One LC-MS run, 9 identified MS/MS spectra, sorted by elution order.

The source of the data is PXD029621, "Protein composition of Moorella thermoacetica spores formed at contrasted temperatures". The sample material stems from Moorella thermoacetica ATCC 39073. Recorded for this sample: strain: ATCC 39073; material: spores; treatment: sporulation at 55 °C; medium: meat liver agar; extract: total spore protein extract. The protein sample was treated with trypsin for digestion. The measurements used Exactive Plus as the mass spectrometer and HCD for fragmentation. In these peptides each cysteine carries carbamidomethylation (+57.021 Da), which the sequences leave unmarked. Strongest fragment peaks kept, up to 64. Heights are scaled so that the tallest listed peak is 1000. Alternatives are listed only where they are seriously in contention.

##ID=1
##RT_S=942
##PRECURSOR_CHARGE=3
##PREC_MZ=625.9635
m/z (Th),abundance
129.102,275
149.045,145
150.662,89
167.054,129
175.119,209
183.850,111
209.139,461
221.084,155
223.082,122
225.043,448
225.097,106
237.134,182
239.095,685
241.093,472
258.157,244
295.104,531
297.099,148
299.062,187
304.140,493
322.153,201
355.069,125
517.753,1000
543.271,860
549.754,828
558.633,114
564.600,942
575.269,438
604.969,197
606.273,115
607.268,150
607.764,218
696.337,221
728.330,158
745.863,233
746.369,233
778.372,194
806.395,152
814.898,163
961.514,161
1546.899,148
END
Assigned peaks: [(175.12, "y1"), (549.75, "y8(2+)"), (607.27, "y9(2+)"), (728.33, "y11(2+)"), (564.60, "y13(3+)"), (322.15, "b3"), (778.37, "b7"), (258.16, "y2-CH4SO"), (517.75, "y8-CH4SO(2+)"), (575.27, "y9-CH4SO(2+)"), (696.34, "y11-CH4SO(2+)"), (304.14, "b3-H2O"), (607.76, "y9(2+) iso1")]
First choice: SPHVNKDSREQFEM[Oxidation]R, strong, 90%
Intensity explained: 44%
Bonds covered: 6 of 14
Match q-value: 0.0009
Species: Moorella thermoacetica
Observed mass: 1874.869 Da
Residues whose order the peaks leave open: S1-P2, N5-K6, S8-M14

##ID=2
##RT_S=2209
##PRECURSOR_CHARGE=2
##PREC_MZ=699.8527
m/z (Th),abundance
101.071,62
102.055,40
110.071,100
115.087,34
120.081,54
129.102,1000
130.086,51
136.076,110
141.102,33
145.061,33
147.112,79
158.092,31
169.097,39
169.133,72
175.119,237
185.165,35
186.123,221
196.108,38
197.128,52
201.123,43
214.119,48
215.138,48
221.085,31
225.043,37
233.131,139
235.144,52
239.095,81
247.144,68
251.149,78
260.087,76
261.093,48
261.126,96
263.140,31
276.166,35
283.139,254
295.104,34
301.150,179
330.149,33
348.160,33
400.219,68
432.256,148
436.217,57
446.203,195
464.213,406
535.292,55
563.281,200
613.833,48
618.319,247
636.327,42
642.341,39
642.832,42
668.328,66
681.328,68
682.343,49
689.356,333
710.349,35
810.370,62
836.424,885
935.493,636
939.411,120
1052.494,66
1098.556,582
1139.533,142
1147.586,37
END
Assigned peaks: [(175.12, "y1"), (276.17, "y2"), (432.26, "y4"), (618.32, "y6"), (689.36, "y7"), (836.42, "y8"), (935.49, "y9"), (1098.56, "y10"), (613.83, "y11(2+)"), (642.34, "y12(2+)"), (301.15, "b3"), (464.21, "b4"), (563.28, "b5"), (710.35, "b6"), (158.09, "y1-NH3"), (283.14, "b3-H2O"), (446.20, "b4-H2O"), (145.06, "a2"), (436.22, "a4"), (186.12, "internal GK"), (201.12, "internal VT"), (235.14, "internal YV-CO"), (247.14, "internal VF"), (263.14, "internal YV"), (102.06, "imm E"), (120.08, "imm F"), (136.08, "imm Y")]
First choice: DGKYVFAGEGVTR, very strong, 99%
Intensity explained: 62%
Bonds covered: 10 of 12
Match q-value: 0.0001
Observed mass: 1397.691 Da
Residues whose order the peaks leave open: G8-E9, G10-V11

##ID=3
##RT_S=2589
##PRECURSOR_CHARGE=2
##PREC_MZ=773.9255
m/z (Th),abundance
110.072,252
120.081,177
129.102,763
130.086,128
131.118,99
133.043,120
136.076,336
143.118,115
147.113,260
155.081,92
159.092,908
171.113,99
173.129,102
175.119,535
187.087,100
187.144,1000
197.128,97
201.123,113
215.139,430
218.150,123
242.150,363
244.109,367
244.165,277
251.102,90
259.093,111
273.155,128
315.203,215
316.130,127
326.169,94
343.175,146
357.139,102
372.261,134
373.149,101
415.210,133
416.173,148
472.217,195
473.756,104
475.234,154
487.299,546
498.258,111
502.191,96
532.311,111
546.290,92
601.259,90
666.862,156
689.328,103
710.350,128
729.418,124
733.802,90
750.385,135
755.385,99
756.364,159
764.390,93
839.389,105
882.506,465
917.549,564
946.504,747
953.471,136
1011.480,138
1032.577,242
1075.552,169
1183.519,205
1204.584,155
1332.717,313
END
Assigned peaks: [(147.11, "y1"), (244.17, "y2"), (372.26, "y3"), (917.55, "y8"), (1032.58, "y9"), (1332.72, "y13"), (666.86, "y13(2+)"), (215.14, "b2"), (129.10, "y1-H2O"), (130.09, "y1-NH3"), (197.13, "b2-H2O"), (187.14, "a2"), (546.29, "internal PTALY"), (136.08, "imm Y")]
First choice: TLSGGVDPTALYKPK, strong, 90%
Intensity explained: 34%
Bonds covered: 6 of 14
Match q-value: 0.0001
Observed mass: 1545.836 Da
Residues whose order the peaks leave open: T1-L2, S3-V6, P8-Y12
Probably mixed in: VGWEEPVAM[Oxidation]TGGVAK [z=2] - y2 218.15, b3 343.18, b4 472.22, y6 532.31, b5 601.26, y8 750.39, y10 946.50, y11 1075.55, y12 1204.58

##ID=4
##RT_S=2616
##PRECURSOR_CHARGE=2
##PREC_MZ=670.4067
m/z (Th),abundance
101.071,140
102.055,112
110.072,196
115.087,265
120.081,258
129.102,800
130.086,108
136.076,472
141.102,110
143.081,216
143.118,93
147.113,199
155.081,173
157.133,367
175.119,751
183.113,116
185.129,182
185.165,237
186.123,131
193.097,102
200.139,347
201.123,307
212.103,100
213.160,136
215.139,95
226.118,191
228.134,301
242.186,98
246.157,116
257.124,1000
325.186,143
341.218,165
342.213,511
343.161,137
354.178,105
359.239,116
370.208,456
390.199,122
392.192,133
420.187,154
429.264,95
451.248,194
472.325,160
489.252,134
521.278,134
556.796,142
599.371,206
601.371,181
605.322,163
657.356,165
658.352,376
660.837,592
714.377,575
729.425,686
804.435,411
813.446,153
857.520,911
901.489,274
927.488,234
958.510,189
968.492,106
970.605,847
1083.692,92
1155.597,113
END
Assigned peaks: [(175.12, "y1"), (246.16, "y2"), (359.24, "y3"), (472.33, "y4"), (601.37, "y5"), (729.43, "y6"), (857.52, "y7"), (429.26, "y7(2+)"), (970.61, "y8"), (1083.69, "y9"), (599.37, "y10(2+)"), (143.08, "b2"), (257.12, "b3"), (370.21, "b4"), (342.21, "y3-NH3"), (115.09, "a2"), (341.22, "internal NIL"), (101.07, "imm Q"), (102.06, "imm E")]
First choice: AANILKQEILAR, very strong, 99%
Intensity explained: 42%
Bonds covered: 10 of 11
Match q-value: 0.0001
Observed mass: 1338.799 Da
Residues whose order the peaks leave open: none
Probably mixed in: ALDLNVGPAVQDK [z=2] - y1 147.11, b2 185.13, y3 390.20, y6 657.36, y7 714.38, y8 813.45, y9 927.49, y11 1155.60

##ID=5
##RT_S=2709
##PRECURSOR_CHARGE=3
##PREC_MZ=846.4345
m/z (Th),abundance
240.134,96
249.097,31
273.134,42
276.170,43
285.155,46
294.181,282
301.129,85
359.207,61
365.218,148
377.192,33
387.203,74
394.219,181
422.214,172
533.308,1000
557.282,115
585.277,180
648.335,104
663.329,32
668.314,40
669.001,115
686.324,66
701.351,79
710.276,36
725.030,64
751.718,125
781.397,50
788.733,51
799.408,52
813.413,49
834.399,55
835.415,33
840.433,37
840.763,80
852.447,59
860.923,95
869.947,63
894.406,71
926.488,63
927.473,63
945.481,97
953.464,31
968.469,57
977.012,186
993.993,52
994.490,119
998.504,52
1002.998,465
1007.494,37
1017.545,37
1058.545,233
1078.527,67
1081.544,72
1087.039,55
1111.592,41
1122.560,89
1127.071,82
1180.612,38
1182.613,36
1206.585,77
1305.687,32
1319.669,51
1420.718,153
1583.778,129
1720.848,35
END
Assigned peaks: [(294.18, "y2"), (365.22, "y3"), (533.31, "y5"), (648.34, "y6"), (834.40, "y8"), (869.95, "y16(2+)"), (926.49, "y17(2+)"), (977.01, "y18(2+)"), (1058.55, "y19(2+)"), (1127.07, "y20(2+)"), (751.72, "y20(3+)"), (813.41, "y22(3+)"), (285.16, "b3"), (422.21, "b4"), (585.28, "b5"), (686.32, "b6"), (799.41, "b7"), (927.47, "b8"), (998.50, "b9"), (1111.59, "b10"), (852.45, "b15(2+)"), (945.48, "b17(2+)"), (1003.00, "b18(2+)"), (1087.04, "b20(2+)"), (1122.56, "b21(2+)"), (276.17, "y2-H2O"), (668.31, "b6-H2O"), (781.40, "b7-H2O"), (993.99, "b18-H2O(2+)"), (994.49, "b18-NH3(2+)"), (1078.53, "b20-NH3(2+)"), (394.22, "a4"), (557.28, "a5"), (840.43, "precursor-H2O(3+)"), (840.76, "precursor-NH3(3+)"), (240.13, "internal PAA"), (273.13, "internal HY-CO"), (301.13, "internal HY"), (387.20, "internal PAAF")]
First choice: VGQHYTIQAIAIRHDADDPAAFK, very strong, 99%
Intensity explained: 77%
Bonds covered: 14 of 22
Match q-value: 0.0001
Species: Moorella thermoacetica
Observed mass: 2536.282 Da
Residues whose order the peaks leave open: G2-Q3, A11-D15, A16-D17, P19-A20, F22-K23

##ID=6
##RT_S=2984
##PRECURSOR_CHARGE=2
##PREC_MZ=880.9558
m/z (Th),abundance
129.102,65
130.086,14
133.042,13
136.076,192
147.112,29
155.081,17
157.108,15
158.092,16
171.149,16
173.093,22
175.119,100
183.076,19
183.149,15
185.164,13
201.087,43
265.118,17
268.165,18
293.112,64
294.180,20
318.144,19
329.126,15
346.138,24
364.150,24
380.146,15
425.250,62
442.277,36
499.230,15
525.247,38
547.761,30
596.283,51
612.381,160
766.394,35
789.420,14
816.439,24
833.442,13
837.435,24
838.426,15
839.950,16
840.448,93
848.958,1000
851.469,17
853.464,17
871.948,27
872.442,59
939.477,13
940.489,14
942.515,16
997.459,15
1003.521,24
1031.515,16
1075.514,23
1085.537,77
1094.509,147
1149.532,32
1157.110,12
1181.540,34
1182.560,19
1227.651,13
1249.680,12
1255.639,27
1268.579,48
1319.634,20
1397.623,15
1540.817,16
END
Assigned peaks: [(175.12, "y1"), (442.28, "y4"), (612.38, "y6"), (816.44, "b8"), (1149.53, "b11"), (1319.63, "b13"), (157.11, "y1-H2O"), (158.09, "y1-NH3"), (425.25, "y4-NH3"), (1540.82, "y16-CH4SO"), (1085.54, "b11-CH4SO"), (1255.64, "b13-CH4SO"), (848.96, "precursor-CH4SO(2+)"), (871.95, "precursor-H2O(2+)"), (872.44, "precursor-NH3(2+)")]
First choice: RFAAGLAEAM[Oxidation]DAVPGIR, strong, 90%
Intensity explained: 53%
Bonds covered: 4 of 16
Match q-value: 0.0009
Species: Moorella thermoacetica
Observed mass: 1759.897 Da
Residues whose order the peaks leave open: R1-E8, A9-D11, A12-V13, P14-I16

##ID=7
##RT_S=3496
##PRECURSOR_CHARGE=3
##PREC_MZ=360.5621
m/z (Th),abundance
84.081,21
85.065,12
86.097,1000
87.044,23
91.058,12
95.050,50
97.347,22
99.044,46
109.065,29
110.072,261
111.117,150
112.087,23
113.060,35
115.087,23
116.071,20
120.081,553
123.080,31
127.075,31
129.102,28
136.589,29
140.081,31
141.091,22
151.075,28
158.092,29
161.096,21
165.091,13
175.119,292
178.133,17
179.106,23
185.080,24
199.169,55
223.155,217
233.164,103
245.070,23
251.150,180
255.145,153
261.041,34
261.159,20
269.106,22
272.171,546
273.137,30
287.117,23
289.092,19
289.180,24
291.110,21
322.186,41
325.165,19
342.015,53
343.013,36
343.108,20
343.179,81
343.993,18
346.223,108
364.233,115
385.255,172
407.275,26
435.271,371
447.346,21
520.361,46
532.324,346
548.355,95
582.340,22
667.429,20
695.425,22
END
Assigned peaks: [(175.12, "y1"), (272.17, "y2"), (136.59, "y2(2+)"), (385.26, "y3"), (532.32, "y4"), (251.15, "b2"), (364.23, "b3"), (435.27, "b4"), (548.36, "b5"), (695.43, "b6"), (158.09, "y1-NH3"), (255.15, "y2-NH3"), (346.22, "b3-H2O"), (223.16, "a2"), (407.28, "a4"), (520.36, "a5"), (667.43, "a6"), (233.16, "internal IF-CO"), (261.16, "internal IF"), (86.10, "imm L/I"), (110.07, "imm H"), (112.09, "imm R-NH3"), (120.08, "imm F")]
First choice: HILAIFIPR, very strong, 99%
Intensity explained: 79%
Bonds covered: 7 of 8
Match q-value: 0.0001
Observed mass: 1078.664 Da
Residues whose order the peaks leave open: H1-I2

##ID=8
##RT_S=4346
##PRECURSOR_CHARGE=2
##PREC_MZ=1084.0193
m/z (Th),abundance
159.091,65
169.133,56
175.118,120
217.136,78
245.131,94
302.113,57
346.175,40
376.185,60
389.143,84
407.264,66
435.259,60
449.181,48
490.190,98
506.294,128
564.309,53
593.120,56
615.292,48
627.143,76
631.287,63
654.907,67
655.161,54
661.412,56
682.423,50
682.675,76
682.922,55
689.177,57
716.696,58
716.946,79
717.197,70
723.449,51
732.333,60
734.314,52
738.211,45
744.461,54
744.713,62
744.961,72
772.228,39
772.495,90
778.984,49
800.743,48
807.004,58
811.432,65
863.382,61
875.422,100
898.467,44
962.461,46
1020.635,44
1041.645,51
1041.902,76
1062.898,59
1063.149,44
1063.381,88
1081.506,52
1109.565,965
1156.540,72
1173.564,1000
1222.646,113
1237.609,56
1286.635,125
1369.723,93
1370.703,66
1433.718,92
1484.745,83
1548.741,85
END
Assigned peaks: [(175.12, "y1"), (962.46, "y9"), (1173.56, "y11"), (1286.64, "y12"), (1433.72, "y13"), (1548.74, "y14"), (245.13, "b2"), (346.18, "b3"), (734.31, "b6"), (898.47, "y9-CH4SO"), (1109.57, "y11-CH4SO"), (1156.54, "y11-NH3"), (1222.65, "y12-CH4SO"), (1369.72, "y13-CH4SO"), (1484.75, "y14-CH4SO"), (217.14, "a2"), (376.19, "internal DFL"), (389.14, "internal SWD"), (449.18, "internal WDF"), (490.19, "internal TSWD"), (159.09, "imm W")]
First choice: LMTSWDFLPNSPTLM[Oxidation]NAGR, strong, 90%
Intensity explained: 56%
Bonds covered: 8 of 18
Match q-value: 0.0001
Observed mass: 2166.024 Da
Residues whose order the peaks leave open: L1-M2, S4-W5, P9-N10, S11-G18

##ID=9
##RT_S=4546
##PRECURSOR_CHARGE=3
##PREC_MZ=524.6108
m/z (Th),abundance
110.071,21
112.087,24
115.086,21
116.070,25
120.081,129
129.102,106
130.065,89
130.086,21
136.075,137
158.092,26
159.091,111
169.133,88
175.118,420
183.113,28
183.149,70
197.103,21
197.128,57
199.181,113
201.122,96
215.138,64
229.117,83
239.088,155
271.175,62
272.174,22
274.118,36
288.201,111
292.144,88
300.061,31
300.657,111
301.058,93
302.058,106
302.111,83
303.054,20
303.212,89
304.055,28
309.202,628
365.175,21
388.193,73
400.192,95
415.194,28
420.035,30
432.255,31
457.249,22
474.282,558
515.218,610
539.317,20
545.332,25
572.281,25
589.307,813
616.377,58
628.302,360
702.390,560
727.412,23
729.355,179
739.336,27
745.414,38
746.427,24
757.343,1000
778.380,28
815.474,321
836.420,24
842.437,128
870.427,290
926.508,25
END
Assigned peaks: [(175.12, "y1"), (288.20, "y2"), (474.28, "y3"), (589.31, "y4"), (702.39, "y5"), (815.47, "y6"), (400.19, "b4"), (515.22, "b5"), (628.30, "b6"), (757.34, "b7"), (870.43, "b8"), (158.09, "y1-NH3"), (271.18, "y2-NH3"), (457.25, "y3-NH3"), (572.28, "y4-NH3"), (926.51, "y7-H2O"), (197.10, "b2-NH3"), (739.34, "b7-H2O"), (842.44, "a8"), (201.12, "internal DL-CO"), (229.12, "internal DL"), (274.12, "internal DW-CO"), (302.11, "internal DW"), (415.19, "internal LDW"), (112.09, "imm R-NH3"), (159.09, "imm W")]
First choice: GRADDLELLDWLR, very strong, 99%
Intensity explained: 67%
Bonds covered: 9 of 12
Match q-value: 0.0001
Observed mass: 1570.811 Da
Residues whose order the peaks leave open: G1-D4